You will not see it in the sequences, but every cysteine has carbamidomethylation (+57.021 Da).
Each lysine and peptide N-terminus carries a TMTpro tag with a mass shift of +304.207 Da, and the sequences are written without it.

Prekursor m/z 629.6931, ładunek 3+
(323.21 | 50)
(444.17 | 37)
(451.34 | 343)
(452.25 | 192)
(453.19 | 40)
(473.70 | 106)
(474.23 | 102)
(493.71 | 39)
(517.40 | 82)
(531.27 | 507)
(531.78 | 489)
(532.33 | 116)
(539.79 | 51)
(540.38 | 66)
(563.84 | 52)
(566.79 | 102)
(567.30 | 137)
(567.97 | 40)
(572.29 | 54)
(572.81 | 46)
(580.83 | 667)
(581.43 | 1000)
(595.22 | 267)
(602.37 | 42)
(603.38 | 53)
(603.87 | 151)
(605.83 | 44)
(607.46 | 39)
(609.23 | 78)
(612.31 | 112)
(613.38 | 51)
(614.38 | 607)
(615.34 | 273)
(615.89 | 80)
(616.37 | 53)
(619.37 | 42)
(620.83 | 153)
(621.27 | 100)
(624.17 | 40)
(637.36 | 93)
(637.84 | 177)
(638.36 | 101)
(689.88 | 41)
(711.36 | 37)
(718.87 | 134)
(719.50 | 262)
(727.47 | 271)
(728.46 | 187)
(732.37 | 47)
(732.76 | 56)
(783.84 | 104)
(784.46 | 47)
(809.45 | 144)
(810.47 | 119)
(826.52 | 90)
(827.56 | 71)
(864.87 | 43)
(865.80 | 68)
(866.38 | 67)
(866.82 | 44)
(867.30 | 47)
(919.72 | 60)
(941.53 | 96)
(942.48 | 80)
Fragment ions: 451.34 (y1) | 474.23 (b5^2) | 531.27 (b6^2) | 539.79 (y6^2) | 580.83 (b7^2) | 612.31 (y7-H2O^2) | 614.38 (y2) | 615.34 (y2 isotope) | 621.27 (y7^2) | 637.84 (b8^2) | 718.87 (b9^2 or y9^2) | 727.47 (y3) | 809.45 (b4) | 826.52 (y4) | 941.53 (y5)
Putative peptide: FPPYHDVLYK
Assignment confidence: almost certain, 99%
PTMs: only the fixed ones
Matched intensity: 41%
Bonds covered: 7 of 9
Protein's organism: Streptomyces formicae
Measured neutral mass: 1886.057 Da
Order taken from the database: F1-P3

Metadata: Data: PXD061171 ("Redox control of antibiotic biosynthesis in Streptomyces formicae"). Taxonomy: Streptomyces formicae. Proteins were digested with trypsin. Instrument: Orbitrap Eclipse; fragmentation: CID. Fragments were measured at unit resolution, so match them within 0.5 m/z.